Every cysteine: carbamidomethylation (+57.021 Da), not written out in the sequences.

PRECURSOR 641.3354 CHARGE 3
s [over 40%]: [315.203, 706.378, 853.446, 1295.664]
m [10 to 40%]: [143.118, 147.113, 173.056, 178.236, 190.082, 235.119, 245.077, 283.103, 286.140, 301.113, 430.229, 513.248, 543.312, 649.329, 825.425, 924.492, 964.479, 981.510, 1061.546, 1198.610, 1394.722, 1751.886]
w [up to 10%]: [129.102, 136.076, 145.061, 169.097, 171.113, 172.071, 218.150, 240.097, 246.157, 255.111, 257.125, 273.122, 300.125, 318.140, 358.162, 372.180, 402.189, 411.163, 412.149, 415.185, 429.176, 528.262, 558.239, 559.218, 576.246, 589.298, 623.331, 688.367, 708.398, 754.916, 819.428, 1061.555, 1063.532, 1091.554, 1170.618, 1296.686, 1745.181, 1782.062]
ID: GLDELVPHHVHVVDEAR
How sure: firm, 99%
Other candidates: none
Mods: none; Chemical formula: C84H132N26O26; Precursor error: +2.0 ppm; Share of listed intensity explained: 37%; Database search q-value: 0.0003; Protein's organism: Trichoplusia ni; Measured neutral mass: 1920.984 Da
Ions assigned: 143.118 a2; 171.113 b2; 246.157 y2; 286.140 b3; 358.162 int(LDE); 372.180 int(PHH); 415.185 b4; 528.262 b5; 589.298 y5; 688.367 y6; 706.378 b7-18; 825.425 y7; 924.492 y8; 1061.546 y9; 1198.610 y10; 1295.664 y11; 1394.722 y12; 1751.886 y15

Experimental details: The study's record names Spodoptera frugiperda and Trichoplusia ni. The digest was prepared with trypsin. Multiply charged fragments may be listed at their singly charged m/z, since the data were charge-deconvoluted.